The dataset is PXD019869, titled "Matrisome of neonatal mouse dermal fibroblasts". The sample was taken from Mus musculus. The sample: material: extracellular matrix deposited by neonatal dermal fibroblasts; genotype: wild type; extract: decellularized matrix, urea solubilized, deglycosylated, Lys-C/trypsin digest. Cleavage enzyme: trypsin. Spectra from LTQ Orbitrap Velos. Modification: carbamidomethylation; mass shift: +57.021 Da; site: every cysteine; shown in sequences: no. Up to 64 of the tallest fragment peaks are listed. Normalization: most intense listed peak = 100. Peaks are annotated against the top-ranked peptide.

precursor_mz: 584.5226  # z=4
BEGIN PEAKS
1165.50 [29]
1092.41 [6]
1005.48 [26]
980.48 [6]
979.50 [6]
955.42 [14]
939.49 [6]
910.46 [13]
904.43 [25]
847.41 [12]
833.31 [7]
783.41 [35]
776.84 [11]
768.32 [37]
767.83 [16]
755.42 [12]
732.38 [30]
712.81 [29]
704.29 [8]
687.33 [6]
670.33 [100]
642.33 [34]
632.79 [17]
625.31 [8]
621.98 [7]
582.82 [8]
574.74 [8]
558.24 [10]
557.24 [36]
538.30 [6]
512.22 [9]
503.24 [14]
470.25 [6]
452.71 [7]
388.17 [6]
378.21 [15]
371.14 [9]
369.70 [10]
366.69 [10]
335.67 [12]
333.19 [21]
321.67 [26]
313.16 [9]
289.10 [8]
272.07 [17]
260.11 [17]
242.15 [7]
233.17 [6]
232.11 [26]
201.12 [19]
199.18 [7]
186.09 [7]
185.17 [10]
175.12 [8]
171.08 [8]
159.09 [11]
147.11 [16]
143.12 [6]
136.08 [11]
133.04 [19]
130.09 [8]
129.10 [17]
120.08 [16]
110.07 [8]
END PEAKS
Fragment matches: y1-H2O at 129.10, y1-NH3 at 130.09, imm C(cam) at 133.04, y1 at 147.11, imm W at 159.09, int(CV-CO) at 232.11, int(LQ) at 242.15, int(CV) at 260.11, int(QC) at 289.10, y2 at 333.19, b6++ at 335.67, y6++ at 366.69, int(QCV) at 388.17, y8++ at 452.71, y9++ at 503.24, b5 at 557.24, y10-NH3++ at 574.74, y11++ at 632.79, a6 at 642.33, b6 at 670.33, y12-NH3++ at 704.29, y12++ at 712.81, y6 at 732.38, a7 at 755.42, y13-H2O++ at 767.83, y13-NH3++ at 768.32, y13++ at 776.84, b7 at 783.41, y7 at 847.41, y8 at 904.43, y9 at 1005.48, y10 at 1165.50
Best match: DNRGNLLQCVCTGN(+0.98)GRGEWK
Estimated confidence: 0.99
Precursor error: +0.8 ppm; Intensity explained: 68%; Bond coverage: 12 of 19; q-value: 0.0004; Protein's organism: Mus musculus; Measured neutral mass: 2334.061 Da